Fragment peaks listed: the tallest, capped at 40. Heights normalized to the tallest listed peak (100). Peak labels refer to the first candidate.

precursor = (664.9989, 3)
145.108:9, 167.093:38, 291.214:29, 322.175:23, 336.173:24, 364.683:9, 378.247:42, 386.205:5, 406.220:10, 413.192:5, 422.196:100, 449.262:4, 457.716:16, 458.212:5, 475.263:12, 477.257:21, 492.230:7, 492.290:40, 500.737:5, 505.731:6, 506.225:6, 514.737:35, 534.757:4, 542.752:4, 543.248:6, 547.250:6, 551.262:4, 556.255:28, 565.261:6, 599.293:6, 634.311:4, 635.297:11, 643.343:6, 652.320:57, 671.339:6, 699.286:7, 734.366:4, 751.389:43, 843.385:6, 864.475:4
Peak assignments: {"whole tag": 145.108, "y1": 291.214, "b4++": 336.173, "b5++": 364.683, "y2": 378.247, "b2": 406.220, "b6-H2O++": 413.192, "b6++": 422.196, "a3": 449.262, "b7++": 457.716, "y3-NH3": 475.263, "b3": 477.257, "y3": 492.290, "b8-H2O++": 505.731, "b8-NH3++": 506.225, "b8++": 514.737, "b9-H2O++": 556.255, "b9++": 565.261, "y4-H2O": 634.311, "y4-NH3": 635.297, "a4": 643.343, "y4": 652.320, "b4": 671.339, "y5-NH3": 734.366, "y5": 751.389, "b6": 843.385, "y6": 864.475}
Interpretation: [iTRAQ4plex]-FNAH[Carbamidomethyl]GDANTIVC[Carbamidomethyl]NSK[iTRAQ4plex]
Probability correct: 90%
Calculated mass: 1991.9727 Da
Precursor error: +1.1 ppm
Backbone bonds with an ion: 13 of 14
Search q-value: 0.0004
Taxon: Homo sapiens
Precursor neutral mass: 1991.975 Da

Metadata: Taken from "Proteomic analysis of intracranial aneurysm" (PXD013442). Sample origin: Homo sapiens. Sample conditions: material: brain vessel tissue; groups in itraq mix: control and three intracranial aneurysm subgroups (pooled). The peptides result from digestion with trypsin. Spectra were acquired by HCD fragmentation; the instrument was LTQ Orbitrap.